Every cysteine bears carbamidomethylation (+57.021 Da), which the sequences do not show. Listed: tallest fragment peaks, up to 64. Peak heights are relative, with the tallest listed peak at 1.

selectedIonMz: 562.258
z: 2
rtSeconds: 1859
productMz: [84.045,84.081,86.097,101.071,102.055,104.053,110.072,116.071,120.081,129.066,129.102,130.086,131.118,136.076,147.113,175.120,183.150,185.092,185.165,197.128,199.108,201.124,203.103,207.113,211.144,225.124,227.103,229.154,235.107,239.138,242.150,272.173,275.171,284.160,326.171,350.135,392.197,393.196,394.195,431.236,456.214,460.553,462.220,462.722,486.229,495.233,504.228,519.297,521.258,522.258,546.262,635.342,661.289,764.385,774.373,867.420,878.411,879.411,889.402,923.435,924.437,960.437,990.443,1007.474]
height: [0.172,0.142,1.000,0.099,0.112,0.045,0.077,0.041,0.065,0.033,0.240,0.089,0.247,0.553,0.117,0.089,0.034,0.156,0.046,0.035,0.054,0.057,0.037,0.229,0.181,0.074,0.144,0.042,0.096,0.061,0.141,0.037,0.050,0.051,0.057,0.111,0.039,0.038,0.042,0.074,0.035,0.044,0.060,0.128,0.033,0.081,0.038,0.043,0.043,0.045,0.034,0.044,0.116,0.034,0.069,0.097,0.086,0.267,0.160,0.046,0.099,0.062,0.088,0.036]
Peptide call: YADLS[Formyl]DAANR [medium, 75%]
Neutral mass: 1122.501 Da
Peak identities:
175.120 → y1
431.236 → y4
546.262 → y5
661.289 → y6
774.373 → y7
889.402 → y8
960.437 → y9
235.107 → b2
350.135 → b3
207.113 → a2
86.097 → L/I immonium
136.076 → Y immonium

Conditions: Species in the dataset: Homo sapiens and Mus musculus. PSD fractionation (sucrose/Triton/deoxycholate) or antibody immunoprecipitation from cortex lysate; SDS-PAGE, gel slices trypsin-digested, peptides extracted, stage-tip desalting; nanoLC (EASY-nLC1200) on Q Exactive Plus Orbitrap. Experimental condition: strain: hiPSC-derived induced neurons; material: induced neurons; time: 3 weeks; extract: postsynaptic density fraction. The enzyme used for digestion was trypsin. Fragmentation mode: HCD.